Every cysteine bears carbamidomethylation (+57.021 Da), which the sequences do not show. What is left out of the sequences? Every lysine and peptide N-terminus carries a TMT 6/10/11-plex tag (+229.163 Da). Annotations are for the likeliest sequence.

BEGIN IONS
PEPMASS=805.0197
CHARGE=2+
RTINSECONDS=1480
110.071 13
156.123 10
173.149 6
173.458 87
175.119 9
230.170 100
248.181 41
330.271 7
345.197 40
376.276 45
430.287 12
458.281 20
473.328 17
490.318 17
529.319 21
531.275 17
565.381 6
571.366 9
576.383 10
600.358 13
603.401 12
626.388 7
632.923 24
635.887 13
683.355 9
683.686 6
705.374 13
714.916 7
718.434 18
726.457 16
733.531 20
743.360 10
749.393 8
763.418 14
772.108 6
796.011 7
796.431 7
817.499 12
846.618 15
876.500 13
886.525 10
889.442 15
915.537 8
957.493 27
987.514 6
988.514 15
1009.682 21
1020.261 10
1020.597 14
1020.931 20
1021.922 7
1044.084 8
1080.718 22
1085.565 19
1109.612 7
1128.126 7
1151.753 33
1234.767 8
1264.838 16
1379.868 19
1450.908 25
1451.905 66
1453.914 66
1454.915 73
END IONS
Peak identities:
y1 376.28
y2 733.53
y3 846.62
y4 1009.68
y5 1080.72
y6 1151.75
y6^2+ 576.38
y7 1264.84
y7^2+ 632.92
b1 345.20
b2 458.28
b3 529.32
b4 600.36
b5 763.42
b6 876.50
a2 430.29
p-H2O^2+ 796.01
cleaved tag 230.17
Candidates:
#1 DIAAYIKK [confident, 99%]
Formula: C67[13C]12H132N13[15N]3O18
Precursor error: +1.8 ppm
Explained intensity: 35%
Backbone bonds with an ion: 7 of 7
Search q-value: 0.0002
Protein match: Dynein light chain 2, cytoplasmic (DYNLL2, Q96FJ2)
Species: Homo sapiens
Observed mass: 1608.025 Da
Order taken from the database: none

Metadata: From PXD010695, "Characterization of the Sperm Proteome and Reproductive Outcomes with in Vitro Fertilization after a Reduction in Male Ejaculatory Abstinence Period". Material from Homo sapiens was analysed. Conditions of this sample: material: sperm from semen; clinical group: normal. Digestion enzyme: trypsin. The measurements used Orbitrap Fusion as the mass spectrometer and HCD for fragmentation.